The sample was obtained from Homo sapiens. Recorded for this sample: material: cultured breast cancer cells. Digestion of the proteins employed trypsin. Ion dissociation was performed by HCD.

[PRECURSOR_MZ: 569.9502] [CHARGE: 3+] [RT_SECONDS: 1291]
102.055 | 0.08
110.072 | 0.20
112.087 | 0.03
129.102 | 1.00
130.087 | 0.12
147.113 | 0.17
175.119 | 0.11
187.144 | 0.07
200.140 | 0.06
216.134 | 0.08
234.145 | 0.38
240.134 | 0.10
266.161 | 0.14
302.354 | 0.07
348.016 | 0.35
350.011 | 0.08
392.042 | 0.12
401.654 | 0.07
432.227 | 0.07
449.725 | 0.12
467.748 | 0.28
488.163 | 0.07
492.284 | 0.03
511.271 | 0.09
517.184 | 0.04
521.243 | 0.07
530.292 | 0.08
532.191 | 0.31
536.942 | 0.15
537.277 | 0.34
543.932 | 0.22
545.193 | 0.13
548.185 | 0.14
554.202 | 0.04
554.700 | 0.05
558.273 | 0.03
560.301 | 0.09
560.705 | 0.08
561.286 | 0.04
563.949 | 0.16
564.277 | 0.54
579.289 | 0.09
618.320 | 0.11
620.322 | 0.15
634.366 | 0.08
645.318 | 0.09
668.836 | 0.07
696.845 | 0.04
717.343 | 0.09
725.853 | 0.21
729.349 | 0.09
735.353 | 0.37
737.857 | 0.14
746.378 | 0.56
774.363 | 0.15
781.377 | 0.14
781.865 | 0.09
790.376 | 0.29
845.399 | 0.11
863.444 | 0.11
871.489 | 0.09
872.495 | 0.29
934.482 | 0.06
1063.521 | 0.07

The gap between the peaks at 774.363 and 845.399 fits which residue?
The interval measures 71.036 and matches alanine (A), residue mass 71.037.

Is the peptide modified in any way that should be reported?
Negative.

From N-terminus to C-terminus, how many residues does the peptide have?
Peptide length = 16 residues.

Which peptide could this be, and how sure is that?
KENSSVEAKDSGLESK - 99%

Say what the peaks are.
102.06	imm E
129.10	y1-H2O
130.09	y1-NH3
147.11	y1
200.14	internal-AK
216.13	y2-H2O
234.15	y2
240.13	b2-H2O
432.23	y8^2
467.75	y9^2
563.95	precursor-H2O^3
564.28	precursor-NH3^3
620.32	y6
645.32	b6
668.84	y13^2
717.34	y7-H2O
725.85	y14^2
729.35	b14-NH3^2
735.35	y7
737.86	b14^2
774.36	b7
781.38	b15^2
781.87	y15-NH3^2
790.38	y15^2
845.40	b8
863.44	y8
934.48	y9
1063.52	y10

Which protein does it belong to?
Cyclin-dependent kinase 12 (CDK12, Q9NYV4), residues 430 to 445.